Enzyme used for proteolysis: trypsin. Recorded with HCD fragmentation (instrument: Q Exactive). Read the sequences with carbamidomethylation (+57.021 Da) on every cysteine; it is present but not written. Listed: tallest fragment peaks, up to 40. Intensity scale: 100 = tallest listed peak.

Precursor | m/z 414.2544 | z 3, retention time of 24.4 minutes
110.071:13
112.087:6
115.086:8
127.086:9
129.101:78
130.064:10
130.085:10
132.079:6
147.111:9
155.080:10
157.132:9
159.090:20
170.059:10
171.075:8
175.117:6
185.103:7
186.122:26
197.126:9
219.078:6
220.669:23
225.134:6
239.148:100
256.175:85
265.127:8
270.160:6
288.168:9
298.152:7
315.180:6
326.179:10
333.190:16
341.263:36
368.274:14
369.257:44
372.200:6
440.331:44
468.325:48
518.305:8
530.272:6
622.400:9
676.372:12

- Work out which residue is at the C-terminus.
  K = lysine.

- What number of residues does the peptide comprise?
  It has 11 residues.

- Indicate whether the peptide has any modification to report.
  The answer is no.

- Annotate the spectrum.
  147.111 y1 +K
333.190 y2 +W
518.305 y4 +GK
676.372 y6 +GT
256.175 b2 +VR
369.257 b3 +I
468.325 b4 +V
622.400 b6 +PG
129.101 y1-H2O
130.085 y1-NH3
315.180 y2-H2O
239.148 b2-NH3
341.263 a3
440.331 a4
127.086 int. PG-CO
155.080 int. PG
186.122 int. GK
197.126 int. VP
372.200 int. GKW
112.087 imm(R-NH3)
159.090 imm(W)

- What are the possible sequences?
  VRIVPGTGKWK (very high)